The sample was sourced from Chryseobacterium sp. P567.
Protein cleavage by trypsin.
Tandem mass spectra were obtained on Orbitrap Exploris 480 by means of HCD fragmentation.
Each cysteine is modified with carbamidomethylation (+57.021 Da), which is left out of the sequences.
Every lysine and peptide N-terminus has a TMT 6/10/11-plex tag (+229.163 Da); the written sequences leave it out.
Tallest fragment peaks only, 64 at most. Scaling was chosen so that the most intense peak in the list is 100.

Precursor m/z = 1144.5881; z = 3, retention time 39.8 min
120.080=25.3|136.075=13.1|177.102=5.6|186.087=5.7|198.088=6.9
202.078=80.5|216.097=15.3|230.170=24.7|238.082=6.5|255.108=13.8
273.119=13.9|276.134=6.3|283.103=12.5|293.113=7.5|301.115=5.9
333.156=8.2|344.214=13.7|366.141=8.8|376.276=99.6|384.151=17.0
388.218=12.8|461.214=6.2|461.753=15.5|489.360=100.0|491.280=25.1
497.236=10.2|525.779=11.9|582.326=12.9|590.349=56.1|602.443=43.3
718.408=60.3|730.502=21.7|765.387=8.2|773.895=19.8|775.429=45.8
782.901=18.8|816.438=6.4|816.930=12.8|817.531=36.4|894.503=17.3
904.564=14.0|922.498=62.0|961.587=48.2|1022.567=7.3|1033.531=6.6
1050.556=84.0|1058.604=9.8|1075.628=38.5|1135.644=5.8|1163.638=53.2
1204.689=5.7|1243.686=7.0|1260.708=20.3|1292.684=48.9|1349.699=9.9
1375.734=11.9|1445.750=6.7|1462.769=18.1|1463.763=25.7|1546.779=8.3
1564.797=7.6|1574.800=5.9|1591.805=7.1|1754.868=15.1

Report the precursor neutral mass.
Subtract 1.00728 from the m/z and multiply the result by 3: 3430.742 Da.

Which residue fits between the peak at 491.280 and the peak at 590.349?
Difference 99.069, in line with valine (V) (residue mass 99.068).

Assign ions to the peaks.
{"imm F": 120.080, "imm Y": 136.075, "internal QG": 186.087, "internal NT-H2O": 198.088, "internal NT": 216.097, "tag ion": 230.170, "internal GNT-H2O": 255.108, "internal GNT": 273.119, "internal FQ": 276.134, "internal EGN-H2O": 283.103, "internal YE": 293.113, "internal EGN": 301.115, "internal QGF": 333.156, "b1": 344.214, "y1": 376.276, "internal QGFQ": 461.214, "y2": 489.360, "b2": 491.280, "b3": 590.349, "y3": 602.443, "b4": 718.408, "y4": 730.502, "b5": 775.429, "y5": 817.531, "a6": 894.503, "y6": 904.564, "b6": 922.498, "y7": 961.587, "a7": 1022.567, "b7-NH3": 1033.531, "b7": 1050.556, "y8-NH3": 1058.604, "y8": 1075.628, "a8": 1135.644, "b8": 1163.638, "y10-NH3": 1243.686, "y10": 1260.708, "b9": 1292.684, "b10": 1349.699, "y11": 1375.734, "y12": 1462.769, "y12+i": 1463.763, "b12-H2O": 1546.779, "b12": 1564.797, "y13": 1591.805, "y14": 1754.868}

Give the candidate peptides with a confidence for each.
NFVQGFQIEGNTIYESDGQNGSSQILK (firm, 99%)

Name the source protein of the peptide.
Glutamine cyclotransferase (EU348_03015, A0A411DII5, Chryseobacterium indologenes), residues 128 to 154; it is shared, with other genes numbering 3.

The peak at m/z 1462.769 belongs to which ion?
The peak at m/z 1462.769 is the ion y12, which here means the last 12 residues (SDGQNGSSQILK), charge 1+.

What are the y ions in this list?
y1, y2, y3, y4, y5, y6, y7, y8, y10, y11, y12, y13 and y14.